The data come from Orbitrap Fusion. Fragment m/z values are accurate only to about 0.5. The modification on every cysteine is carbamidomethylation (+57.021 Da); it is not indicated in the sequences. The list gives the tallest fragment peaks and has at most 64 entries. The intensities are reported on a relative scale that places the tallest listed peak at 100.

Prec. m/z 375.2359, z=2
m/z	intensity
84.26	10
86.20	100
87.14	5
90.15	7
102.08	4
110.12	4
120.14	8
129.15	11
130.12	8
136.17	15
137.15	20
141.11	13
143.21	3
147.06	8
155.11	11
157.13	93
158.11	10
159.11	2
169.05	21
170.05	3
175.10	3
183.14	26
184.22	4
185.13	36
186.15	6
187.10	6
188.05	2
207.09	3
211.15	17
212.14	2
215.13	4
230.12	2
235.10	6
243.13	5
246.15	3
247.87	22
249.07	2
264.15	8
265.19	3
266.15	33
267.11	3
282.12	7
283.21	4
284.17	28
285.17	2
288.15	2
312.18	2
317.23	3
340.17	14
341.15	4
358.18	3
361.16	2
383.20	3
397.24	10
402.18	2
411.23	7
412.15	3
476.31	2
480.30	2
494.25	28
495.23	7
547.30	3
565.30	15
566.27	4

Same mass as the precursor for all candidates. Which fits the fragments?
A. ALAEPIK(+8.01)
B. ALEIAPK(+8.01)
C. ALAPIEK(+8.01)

Select C (ALAPIEK(+8.01)). A count of matched b and y ions gives 7 for A, 5 for B and 9 for C.

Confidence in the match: almost certain
What each peak is:
86.20: L/I immonium
137.15: y1-H2O
155.11: y1
157.13: a2
185.13: b2
247.87: y4(2+)
266.15: y2-H2O
284.17: y2
340.17: y6(2+)
397.24: y3
476.31: y4-H2O
494.25: y4
495.23: y4 M+1
547.30: y5-H2O
565.30: y5
566.27: y5 M+1